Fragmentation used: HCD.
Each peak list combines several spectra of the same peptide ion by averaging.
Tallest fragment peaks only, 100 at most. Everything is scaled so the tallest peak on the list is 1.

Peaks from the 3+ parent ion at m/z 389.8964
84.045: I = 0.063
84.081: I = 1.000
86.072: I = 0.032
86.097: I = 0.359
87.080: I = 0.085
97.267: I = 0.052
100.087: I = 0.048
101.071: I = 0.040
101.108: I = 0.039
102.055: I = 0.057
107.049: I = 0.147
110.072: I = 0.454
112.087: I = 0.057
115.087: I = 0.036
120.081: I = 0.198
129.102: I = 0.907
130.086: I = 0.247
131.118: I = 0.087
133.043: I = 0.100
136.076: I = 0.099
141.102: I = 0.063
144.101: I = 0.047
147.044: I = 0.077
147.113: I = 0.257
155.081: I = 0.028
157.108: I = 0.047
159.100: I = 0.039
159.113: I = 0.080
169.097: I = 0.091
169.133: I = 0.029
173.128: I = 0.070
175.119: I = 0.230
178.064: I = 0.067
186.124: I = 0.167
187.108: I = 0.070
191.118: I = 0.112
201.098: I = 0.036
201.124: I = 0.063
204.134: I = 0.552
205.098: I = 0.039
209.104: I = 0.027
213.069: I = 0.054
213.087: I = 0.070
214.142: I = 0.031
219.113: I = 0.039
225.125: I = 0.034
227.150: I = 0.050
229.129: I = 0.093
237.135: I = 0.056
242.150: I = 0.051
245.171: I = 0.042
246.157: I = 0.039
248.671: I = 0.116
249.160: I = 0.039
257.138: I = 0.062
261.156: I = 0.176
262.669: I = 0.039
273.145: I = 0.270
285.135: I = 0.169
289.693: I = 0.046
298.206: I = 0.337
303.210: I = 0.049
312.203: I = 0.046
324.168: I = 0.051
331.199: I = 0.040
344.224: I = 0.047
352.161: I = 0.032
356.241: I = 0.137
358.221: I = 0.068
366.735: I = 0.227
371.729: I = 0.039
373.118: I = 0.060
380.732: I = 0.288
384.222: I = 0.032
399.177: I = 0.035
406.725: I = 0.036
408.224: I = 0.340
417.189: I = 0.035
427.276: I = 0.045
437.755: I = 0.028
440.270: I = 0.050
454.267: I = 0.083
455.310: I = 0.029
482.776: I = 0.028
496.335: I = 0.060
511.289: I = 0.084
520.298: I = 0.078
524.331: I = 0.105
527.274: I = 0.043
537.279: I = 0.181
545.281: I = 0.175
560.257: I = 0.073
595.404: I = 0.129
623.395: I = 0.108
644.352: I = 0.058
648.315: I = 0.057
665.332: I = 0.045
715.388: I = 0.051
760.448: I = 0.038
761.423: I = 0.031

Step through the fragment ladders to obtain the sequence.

The 3+ precursor ion, m/z 389.8964, has neutral mass 1166.667 Da.

y series, read from the C-terminus, starting from water plus a proton (19.018):
y1 147.113: +128.095 = K
y2 204.134: +57.021 = G
y3 261.156: +57.022 = G
y4 408.224: +147.068 = F
y5 545.281: +137.057 = H
y6 644.352: +99.071 = V
y7 715.388: +71.036 = A
Remainder from the last y ion to MH+: 452.29 = a gap, not read here

We read the b series from the N-terminus, starting from a proton (1.007):
b? 356.241: +355.234 = a gap, not read here
b? 524.331: +168.090 = possibly A + P (order not shown)
b? 623.395: +99.064 = V

The complement of y 715.388 lies 97.05 from b 356.241: P

What the steps support is <355.234>PAVHFGGK; they leave the rest open.

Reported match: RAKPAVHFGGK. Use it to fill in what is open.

RAK accounts for the 355.234 gap (calc. 355.233).
The whole peptide comes to 1166.667 Da, against 1166.667 measured.

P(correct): 99%
Peak labels: immonium K-NH3 84.081; immonium K 101.108; immonium H 110.072; immonium R-NH3 112.087; immonium F 120.081; y(1)-H2O 129.102; y(1)-NH3 130.086; y(1) 147.113; y(2)-H2O 186.124; y(2)-NH3 187.108; y(2) 204.134; b(4)++ 227.150; y(3) 261.156; b(5)++ 262.669; y(5)++ 273.145; b(6)++ 312.203; b(3) 356.241; b(7)-H2O++ 371.729; b(7)++ 380.732; prec-NH3+++ 384.222; internal HFGG 399.177; y(8)++ 406.725; y(4) 408.224; b(8)++ 454.267; b(9)++ 482.776; a(5) 496.335; b(10)++ 511.289; b(5) 524.331; y(5) 545.281; a(6) 595.404; b(6) 623.395; y(6) 644.352; y(7) 715.388